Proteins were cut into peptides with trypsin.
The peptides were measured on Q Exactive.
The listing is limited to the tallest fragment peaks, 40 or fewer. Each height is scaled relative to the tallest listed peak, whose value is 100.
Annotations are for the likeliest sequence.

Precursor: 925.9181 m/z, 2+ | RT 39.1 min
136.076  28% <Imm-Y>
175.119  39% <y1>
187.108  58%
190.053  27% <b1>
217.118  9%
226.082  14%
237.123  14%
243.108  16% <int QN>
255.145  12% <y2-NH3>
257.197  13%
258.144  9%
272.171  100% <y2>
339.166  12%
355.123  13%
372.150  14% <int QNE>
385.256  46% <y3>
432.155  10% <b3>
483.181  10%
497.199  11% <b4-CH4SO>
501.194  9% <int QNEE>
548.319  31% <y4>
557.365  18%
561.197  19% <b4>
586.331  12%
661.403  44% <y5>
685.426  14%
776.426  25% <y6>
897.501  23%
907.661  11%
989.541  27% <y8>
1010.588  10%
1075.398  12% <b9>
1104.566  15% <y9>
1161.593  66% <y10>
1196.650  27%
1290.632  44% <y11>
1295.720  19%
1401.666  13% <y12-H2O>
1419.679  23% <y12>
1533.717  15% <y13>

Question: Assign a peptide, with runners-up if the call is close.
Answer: [+42.0106]-M[+15.9949]QNEEGDNVDLYIPR
How sure: very strong